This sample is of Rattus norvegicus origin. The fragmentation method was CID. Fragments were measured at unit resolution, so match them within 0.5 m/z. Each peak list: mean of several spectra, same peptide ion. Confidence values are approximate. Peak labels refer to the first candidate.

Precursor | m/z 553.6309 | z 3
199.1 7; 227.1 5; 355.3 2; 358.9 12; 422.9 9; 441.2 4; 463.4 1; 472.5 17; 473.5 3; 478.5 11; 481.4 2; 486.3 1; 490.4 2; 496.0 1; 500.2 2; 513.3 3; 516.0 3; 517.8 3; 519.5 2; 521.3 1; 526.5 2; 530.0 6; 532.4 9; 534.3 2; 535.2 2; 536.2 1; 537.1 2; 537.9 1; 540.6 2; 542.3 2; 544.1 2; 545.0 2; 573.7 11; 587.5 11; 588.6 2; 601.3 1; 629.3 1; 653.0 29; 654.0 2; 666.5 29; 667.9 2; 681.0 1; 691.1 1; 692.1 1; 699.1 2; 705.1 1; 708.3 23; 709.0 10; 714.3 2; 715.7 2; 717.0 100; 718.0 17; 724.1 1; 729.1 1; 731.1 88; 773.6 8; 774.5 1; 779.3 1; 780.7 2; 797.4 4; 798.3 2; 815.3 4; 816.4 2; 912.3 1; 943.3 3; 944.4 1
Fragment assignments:
199.1 a2
227.1 b2
355.3 b3
358.9 y6++
422.9 y7++
472.5 b8++
478.5 y12+++
516.0 y13+++
530.0 y9++
587.5 y10++
653.0 y11++
708.3 y12-NH3++ or y12-H2O++
717.0 y12++
773.6 y13++
797.4 b7-H2O
798.3 b7-H2O M+1
815.3 b7
816.4 b7 M+1
Rank 1: LLQMDLTKPEDISR
Confidence in the match: near certain, 99%
Share of listed intensity explained: 52%
Bond coverage: 7 of 13
Taxon: Rattus norvegicus